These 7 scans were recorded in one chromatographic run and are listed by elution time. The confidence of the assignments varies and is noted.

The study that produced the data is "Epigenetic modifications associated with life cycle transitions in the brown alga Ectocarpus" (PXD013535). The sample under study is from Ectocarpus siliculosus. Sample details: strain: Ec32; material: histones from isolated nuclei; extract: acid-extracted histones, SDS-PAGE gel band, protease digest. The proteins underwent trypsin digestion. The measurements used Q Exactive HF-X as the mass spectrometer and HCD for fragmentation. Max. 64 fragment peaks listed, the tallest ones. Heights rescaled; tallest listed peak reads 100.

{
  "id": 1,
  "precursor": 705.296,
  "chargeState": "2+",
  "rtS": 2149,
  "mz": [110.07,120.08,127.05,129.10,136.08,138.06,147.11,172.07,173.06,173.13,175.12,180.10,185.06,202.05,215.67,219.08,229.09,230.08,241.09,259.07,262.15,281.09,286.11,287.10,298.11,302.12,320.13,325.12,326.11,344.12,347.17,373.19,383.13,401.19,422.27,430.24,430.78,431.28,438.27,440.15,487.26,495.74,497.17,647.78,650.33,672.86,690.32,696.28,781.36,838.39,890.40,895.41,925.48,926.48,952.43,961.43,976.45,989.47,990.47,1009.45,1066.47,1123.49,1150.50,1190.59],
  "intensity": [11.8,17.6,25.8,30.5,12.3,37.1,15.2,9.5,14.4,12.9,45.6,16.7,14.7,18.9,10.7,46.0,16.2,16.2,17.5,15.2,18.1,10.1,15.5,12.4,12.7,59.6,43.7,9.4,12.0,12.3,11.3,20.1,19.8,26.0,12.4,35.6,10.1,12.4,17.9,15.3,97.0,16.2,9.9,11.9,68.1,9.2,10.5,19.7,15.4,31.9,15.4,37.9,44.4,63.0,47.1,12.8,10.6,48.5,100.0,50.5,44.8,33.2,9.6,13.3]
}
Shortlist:
  N[Deamidated]GGGGGGGGGMYGPASR (firm)
Chemical formula: C55H84N20O22S | Cleavages seen: 15 of 16 | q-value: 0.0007 | Protein's organism: Ectocarpus siliculosus
Annotated peaks:
- 175.12: y_1+
- 262.15: y_2+
- 430.24: y_4+
- 487.26: y_5+
- 650.33: y_6+
- 781.36: y_7+
- 838.39: y_8+
- 895.41: y_9+
- 952.43: y_10+
- 1009.45: y_11+
- 1066.47: y_12+
- 1123.49: y_13+
- 647.78: y_16++
- 173.06: b_2+
- 230.08: b_3+
- 287.10: b_4+
- 344.12: b_5+
- 326.11: b_5-H2O+
- 383.13: b_6-H2O+
- 440.15: b_7-H2O+
- 497.17: b_8-H2O+
- 696.28: p-H2O++
- 172.07: GGG internal
- 229.09: GGGG internal
- 136.08: imm Y

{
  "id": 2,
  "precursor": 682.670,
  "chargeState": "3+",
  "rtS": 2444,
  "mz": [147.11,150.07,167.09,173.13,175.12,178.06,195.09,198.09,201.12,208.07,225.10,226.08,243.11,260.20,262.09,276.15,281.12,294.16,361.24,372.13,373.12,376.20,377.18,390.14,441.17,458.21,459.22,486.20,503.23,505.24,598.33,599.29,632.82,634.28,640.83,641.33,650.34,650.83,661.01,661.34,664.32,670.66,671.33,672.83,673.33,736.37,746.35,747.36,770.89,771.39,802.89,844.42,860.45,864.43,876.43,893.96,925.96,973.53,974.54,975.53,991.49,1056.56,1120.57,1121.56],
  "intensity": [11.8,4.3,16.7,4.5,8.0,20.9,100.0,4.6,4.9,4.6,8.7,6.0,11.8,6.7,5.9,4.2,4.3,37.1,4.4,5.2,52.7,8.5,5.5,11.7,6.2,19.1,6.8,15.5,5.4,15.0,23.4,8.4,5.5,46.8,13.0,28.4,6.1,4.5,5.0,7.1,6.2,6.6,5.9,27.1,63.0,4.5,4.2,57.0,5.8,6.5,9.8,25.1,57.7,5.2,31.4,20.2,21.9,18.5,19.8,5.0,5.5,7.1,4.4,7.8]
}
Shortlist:
  GHVFAEEQRPGTPM[Oxidation]MTLK with an M+1 precursor (tentative)
  GHVFAEEQRPGTPMM[Oxidation]TLK with an M+1 precursor (speculative)
Protein's organism: Ectocarpus siliculosus
Annotated peaks for the first candidate:
- 147.11: y_1+
- 260.20: y_2+
- 361.24: y_3+
- 736.37: y_6+
- 991.49: y_9+
- 802.89: y_14++
- 876.43: y_15++
- 925.96: y_16++
- 195.09: b_2+
- 294.16: b_3+
- 770.89: y_14-CH4SO++
- 844.42: y_15-CH4SO++
- 893.96: y_16-CH4SO++
- 276.15: b_3-H2O+
- 167.09: a_2+
- 661.01: p-CH4SO+++
- 661.34: p-CH4SO+++ 13C
- 771.39: y_14-CH4SO++ 13C

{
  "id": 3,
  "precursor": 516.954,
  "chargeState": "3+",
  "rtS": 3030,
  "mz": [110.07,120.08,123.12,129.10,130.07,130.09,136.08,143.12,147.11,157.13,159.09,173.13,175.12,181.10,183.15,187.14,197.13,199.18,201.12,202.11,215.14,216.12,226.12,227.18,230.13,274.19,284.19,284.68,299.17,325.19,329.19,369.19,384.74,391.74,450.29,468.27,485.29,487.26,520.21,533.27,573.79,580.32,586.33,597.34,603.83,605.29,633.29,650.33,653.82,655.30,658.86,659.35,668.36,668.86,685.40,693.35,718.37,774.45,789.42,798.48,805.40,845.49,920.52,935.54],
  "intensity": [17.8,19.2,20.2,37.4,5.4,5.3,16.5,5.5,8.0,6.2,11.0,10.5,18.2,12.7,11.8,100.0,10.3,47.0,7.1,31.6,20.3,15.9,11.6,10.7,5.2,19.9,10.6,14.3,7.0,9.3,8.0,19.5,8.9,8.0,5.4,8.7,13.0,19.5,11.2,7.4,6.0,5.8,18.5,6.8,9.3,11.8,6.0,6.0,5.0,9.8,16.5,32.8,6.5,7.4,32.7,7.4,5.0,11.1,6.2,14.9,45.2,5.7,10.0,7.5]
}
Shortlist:
  TLQN[Deamidated]GVHIVVGTPGR (good)
Chemical formula: C67H113N21O21 | Cleavages seen: 9 of 14 | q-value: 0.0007 | Protein's organism: Ectocarpus siliculosus
Annotated peaks:
- 175.12: y_1+
- 329.19: y_3+
- 487.26: y_5+
- 586.33: y_6+
- 685.40: y_7+
- 798.48: y_8+
- 935.54: y_9+
- 468.27: y_9++
- 603.83: y_12++
- 215.14: b_2+
- 658.86: y_13-H2O++
- 197.13: b_2-H2O+
- 325.19: b_3-H2O+
- 187.14: a_2+
- 110.07: imm H

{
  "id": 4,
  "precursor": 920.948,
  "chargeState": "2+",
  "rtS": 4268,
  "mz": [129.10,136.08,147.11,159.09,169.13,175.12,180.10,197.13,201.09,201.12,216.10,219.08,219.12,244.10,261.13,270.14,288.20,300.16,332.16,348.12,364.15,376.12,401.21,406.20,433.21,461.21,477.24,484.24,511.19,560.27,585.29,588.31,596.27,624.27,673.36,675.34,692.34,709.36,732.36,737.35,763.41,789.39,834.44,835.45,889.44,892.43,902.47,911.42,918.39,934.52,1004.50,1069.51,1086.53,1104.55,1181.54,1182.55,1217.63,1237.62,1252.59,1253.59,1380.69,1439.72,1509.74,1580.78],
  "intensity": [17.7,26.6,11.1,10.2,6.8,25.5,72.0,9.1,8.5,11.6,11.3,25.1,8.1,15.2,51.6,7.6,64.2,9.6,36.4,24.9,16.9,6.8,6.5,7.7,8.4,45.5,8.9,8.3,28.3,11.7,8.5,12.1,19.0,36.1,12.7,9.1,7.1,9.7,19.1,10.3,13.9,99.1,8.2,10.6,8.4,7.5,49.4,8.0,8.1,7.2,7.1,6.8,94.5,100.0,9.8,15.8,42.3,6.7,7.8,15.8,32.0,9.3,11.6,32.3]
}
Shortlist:
  IM[Oxidation]AEYIW[Oxidation]IGGSGQDLR (good)
Chemical formula: C81H125N21O26S | Cleavages seen: 12 of 15 | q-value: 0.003 | Protein's organism: Ectocarpus siliculosus
Annotated peaks:
- 175.12: y_1+
- 288.20: y_2+
- 588.31: y_5+
- 675.34: y_6+
- 732.36: y_7+
- 789.39: y_8+
- 902.47: y_9+
- 1104.55: y_10+
- 1217.63: y_11+
- 1380.69: y_12+
- 1509.74: y_13+
- 1580.78: y_14+
- 261.13: b_2+
- 332.16: b_3+
- 461.21: b_4+
- 624.27: b_5+
- 737.35: b_6+
- 1253.59: b_11+
- 1086.53: y_10-H2O+
- 197.13: b_2-CH4SO+
- 560.27: b_5-CH4SO+
- 673.36: b_6-CH4SO+
- 433.21: a_4+
- 596.27: a_5+
- 709.36: a_6+
- 201.09: AE internal
- 219.08: M[Oxidation]A internal
- 348.12: M[Oxidation]AE internal
- 364.15: AEY internal
- 406.20: EYI internal
- 477.24: AEYI internal
- 511.19: M[Oxidation]AEY internal
- 136.08: imm Y
- 159.09: imm W

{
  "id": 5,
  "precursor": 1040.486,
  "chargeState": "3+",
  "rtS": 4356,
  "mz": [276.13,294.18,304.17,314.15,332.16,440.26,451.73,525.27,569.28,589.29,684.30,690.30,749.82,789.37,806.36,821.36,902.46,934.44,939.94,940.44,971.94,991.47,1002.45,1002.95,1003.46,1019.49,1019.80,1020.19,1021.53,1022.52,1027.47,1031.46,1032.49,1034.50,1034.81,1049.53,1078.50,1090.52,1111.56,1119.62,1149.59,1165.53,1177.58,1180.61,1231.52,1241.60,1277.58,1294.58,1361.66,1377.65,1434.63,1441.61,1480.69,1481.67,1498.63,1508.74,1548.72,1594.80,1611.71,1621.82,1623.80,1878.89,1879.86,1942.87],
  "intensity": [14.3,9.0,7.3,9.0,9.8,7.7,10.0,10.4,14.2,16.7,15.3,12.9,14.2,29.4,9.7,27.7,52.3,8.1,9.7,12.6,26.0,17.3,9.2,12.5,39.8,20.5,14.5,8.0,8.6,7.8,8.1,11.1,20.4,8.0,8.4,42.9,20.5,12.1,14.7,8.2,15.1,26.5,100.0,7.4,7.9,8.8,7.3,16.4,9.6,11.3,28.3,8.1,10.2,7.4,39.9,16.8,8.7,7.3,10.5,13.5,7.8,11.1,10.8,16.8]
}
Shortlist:
  FRC[Carbamidomethyl]PEVLFQPSFIGM[Oxidation]ESSGIHDC[Propionamide]TFK (fair)
Annotated peaks:
- 294.18: y_2+
- 569.28: y_4+
- 684.30: y_5+
- 821.36: y_6+
- 934.44: y_7+
- 991.47: y_8+
- 1078.50: y_9+
- 1165.53: y_10+
- 1294.58: y_11+
- 1441.61: y_12+
- 1498.63: y_13+
- 749.82: y_13++
- 1611.71: y_14+
- 806.36: y_14++
- 1942.87: y_17+
- 971.94: y_17++
- 690.30: b_5+
- 789.37: b_6+
- 902.46: b_7+
- 451.73: b_7++
- 1049.53: b_8+
- 525.27: b_8++
- 1177.58: b_9+
- 589.29: b_9++
- 1361.66: b_11+
- 1508.74: b_12+
- 1621.82: b_13+
- 276.13: y_4-H2O++
- 1434.63: y_13-CH4SO+
- 939.94: y_17-CH4SO++
- 1027.47: y_18-NH3++
- 1032.49: b_8-NH3+
- 1021.53: a_8+
- 1149.59: a_9+
- 1034.50: p-H2O+++
- 1034.81: p-NH3+++
- 314.15: PSF-H2O internal
- 332.16: PSF internal
- 940.44: y_17-CH4SO++ 13C

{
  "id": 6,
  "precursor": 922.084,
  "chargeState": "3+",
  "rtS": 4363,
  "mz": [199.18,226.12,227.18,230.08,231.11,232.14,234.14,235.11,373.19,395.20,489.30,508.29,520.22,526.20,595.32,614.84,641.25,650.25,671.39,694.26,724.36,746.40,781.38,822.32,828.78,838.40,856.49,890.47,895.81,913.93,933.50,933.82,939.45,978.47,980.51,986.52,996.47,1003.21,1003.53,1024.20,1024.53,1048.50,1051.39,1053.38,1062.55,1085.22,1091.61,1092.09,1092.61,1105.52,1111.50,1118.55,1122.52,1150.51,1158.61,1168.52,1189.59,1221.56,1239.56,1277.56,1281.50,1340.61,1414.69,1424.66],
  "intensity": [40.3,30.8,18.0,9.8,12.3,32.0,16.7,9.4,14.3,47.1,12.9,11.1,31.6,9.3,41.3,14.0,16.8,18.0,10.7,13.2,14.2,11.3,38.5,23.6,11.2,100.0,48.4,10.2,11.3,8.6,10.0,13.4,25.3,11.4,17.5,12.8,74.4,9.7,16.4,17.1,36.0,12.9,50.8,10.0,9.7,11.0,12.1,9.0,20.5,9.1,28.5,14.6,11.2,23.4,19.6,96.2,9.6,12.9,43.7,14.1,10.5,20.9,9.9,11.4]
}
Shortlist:
  IIPQFM[Oxidation]C[Propionamide]QGGDFTAGDGTGGESIYGR (fair)
Annotated peaks:
- 232.14: y_2+
- 395.20: y_3+
- 508.29: y_4+
- 595.32: y_5+
- 724.36: y_6+
- 781.38: y_7+
- 838.40: y_8+
- 939.45: y_9+
- 996.47: y_10+
- 1111.50: y_11+
- 1168.52: y_12+
- 1239.56: y_13+
- 1340.61: y_14+
- 227.18: b_2+
- 746.40: b_6+
- 1048.50: b_8+
- 1105.52: b_9+
- 1277.56: b_11+
- 978.47: y_10-H2O+
- 1150.51: y_12-H2O+
- 1221.56: y_13-H2O+
- 199.18: a_2+
- 226.12: PQ internal
- 230.08: GGD internal
- 373.19: PQF internal
- 520.22: PQFM[Oxidation] internal
- 694.26: PQFM[Oxidation]C[Propionamide] internal
- 822.32: PQFM[Oxidation]C[Propionamide]Q internal

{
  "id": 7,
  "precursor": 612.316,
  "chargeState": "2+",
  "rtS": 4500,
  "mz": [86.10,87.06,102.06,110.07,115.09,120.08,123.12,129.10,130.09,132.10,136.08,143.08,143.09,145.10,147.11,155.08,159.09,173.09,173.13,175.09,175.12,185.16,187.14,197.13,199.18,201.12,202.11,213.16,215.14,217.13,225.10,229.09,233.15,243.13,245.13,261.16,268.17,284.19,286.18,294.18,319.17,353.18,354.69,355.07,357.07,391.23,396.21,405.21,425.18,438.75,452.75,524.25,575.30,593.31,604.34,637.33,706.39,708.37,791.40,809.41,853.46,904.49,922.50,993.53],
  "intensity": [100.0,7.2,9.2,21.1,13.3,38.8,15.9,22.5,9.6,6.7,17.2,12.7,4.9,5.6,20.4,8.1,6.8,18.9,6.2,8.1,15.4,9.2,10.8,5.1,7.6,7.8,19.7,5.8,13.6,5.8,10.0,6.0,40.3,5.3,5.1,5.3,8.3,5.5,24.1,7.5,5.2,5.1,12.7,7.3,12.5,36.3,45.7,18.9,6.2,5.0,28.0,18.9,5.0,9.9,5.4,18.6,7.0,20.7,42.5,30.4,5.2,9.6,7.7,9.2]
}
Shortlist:
  AANNFLW[Oxidation]PFK (fair)
Annotated peaks:
- 147.11: y_1+
- 294.18: y_2+
- 391.23: y_3+
- 593.31: y_4+
- 706.39: y_5+
- 853.46: y_6+
- 143.08: b_2+
- 129.10: y_1-H2O+
- 130.09: y_1-NH3+
- 575.30: y_4-H2O+
- 115.09: a_2+
- 86.10: imm L/I
- 87.06: imm N
- 120.08: imm F
- 159.09: imm W